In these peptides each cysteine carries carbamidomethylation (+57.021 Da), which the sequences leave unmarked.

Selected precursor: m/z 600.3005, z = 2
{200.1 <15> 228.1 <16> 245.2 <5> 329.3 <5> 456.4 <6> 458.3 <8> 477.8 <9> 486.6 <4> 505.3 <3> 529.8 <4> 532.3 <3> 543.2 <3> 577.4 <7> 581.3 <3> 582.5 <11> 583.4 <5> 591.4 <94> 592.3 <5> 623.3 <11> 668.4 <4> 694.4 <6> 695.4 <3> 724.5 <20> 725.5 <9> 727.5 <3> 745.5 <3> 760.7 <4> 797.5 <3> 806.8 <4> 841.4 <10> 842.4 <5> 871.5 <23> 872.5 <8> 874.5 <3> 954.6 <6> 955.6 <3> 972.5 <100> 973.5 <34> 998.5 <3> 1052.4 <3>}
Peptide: NITFTPESYK
Chance of being right: 99%
Elemental formula: C55H82N12O18
Mass error: -0.5 ppm
Explained intensity: 76%
Backbone bonds with an ion: 5 of 9
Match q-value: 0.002
What each peak is: 623.3 is y5 | 724.5 is y6 | 871.5 is y7 | 972.5 is y8 | 543.2 is y9++ | 228.1 is b2 | 329.3 is b3 | 577.4 is b5 | 954.6 is y8-H2O | 477.8 is y8-H2O++ | 458.3 is b4-H2O | 200.1 is a2 | 591.4 is precursor-H2O++ | 725.5 is y6 isotope | 973.5 is y8 isotope

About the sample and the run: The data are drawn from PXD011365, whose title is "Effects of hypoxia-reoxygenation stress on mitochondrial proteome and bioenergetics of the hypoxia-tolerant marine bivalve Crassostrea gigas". The sample was prepared from Magallana gigas. Experimental condition: material: gill mitochondria; extract: phosphoprotein-enriched mitochondrial proteins. Enzyme used for proteolysis: trypsin. Fragment tolerance: 0.5 m/z.